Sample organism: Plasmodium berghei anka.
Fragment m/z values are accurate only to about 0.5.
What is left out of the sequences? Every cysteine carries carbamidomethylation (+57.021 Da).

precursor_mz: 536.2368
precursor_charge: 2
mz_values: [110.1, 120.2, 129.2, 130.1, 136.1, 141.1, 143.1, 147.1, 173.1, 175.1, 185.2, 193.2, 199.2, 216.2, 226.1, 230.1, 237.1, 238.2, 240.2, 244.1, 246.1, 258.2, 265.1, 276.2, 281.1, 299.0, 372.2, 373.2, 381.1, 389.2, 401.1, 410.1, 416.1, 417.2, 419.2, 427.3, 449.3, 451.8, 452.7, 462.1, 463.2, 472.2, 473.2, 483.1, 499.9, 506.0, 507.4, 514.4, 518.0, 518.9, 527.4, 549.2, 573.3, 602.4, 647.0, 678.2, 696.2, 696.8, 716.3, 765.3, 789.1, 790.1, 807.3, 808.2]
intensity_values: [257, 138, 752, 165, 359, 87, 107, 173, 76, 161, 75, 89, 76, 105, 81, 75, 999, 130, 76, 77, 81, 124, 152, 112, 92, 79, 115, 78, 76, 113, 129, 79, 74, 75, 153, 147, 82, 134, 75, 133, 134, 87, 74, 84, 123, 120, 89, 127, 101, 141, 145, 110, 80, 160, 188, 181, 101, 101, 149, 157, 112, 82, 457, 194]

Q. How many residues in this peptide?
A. 8 residues long.

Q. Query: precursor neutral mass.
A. 1070.459 Da, which is the difference m/z − 1.00728 multiplied by 2.

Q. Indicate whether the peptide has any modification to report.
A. The answer is no.

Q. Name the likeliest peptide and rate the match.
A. TYEECLEK
Estimated confidence: confident

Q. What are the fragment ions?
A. y1-H2O (129.2), imm Y (136.1), y1 (147.1), a2 (237.1), b2 (265.1), y2 (276.2), y3 (389.2), prec-H2O 2+ (527.4), y4 (549.2), y5 (678.2), y6 (807.3), y6 iso1 (808.2)

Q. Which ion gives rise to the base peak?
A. m/z 237.1 is identified as a2, representing the first 2 residues (TY), charge 1+, minus CO.

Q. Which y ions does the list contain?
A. y1, y2, y3, y4, y5 and y6.

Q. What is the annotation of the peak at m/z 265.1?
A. That peak, m/z 265.1, is b2: the first 2 residues (TY), charge 1+.

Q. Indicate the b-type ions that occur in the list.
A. b2.